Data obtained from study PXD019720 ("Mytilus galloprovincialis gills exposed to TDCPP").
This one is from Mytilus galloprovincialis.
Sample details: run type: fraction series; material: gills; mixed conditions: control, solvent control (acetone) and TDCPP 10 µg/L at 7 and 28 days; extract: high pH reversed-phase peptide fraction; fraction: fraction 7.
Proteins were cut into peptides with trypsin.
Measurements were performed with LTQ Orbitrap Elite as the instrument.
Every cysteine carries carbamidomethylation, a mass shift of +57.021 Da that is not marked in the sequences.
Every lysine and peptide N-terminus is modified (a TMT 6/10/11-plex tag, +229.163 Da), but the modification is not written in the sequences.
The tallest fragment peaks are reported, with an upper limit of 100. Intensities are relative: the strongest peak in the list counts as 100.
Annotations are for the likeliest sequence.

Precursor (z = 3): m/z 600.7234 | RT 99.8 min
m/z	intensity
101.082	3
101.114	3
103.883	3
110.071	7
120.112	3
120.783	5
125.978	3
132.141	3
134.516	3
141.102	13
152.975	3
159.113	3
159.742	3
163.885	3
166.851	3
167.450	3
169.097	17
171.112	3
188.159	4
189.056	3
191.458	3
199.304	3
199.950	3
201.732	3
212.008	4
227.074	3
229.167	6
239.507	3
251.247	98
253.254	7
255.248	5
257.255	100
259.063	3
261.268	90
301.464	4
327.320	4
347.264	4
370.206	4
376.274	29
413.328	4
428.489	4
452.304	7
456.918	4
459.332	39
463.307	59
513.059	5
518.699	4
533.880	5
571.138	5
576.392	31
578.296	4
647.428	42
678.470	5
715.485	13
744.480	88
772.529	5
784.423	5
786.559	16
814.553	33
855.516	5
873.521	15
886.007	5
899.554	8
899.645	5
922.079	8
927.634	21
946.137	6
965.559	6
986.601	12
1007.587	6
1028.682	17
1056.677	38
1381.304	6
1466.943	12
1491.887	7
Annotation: y1 (376.27), y2 (463.31), y3 (576.39), y4 (647.43), b3 (715.49), y5 (744.48), a4 (786.56), b4 (814.55), y6-H2O (855.52), y6 (873.52), a5 (899.65), b5 (927.63), y7 (986.60), a6 (1028.68), b6 (1056.68)
Peptide candidates:
  KAGVLEPAISK - near certain, 99%
Mods: only the fixed ones
Calculated mass: 1799.1489 Da
Explained intensity: 41%
Bond coverage: 8 of 10
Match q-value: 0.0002
Organism: Mytilus galloprovincialis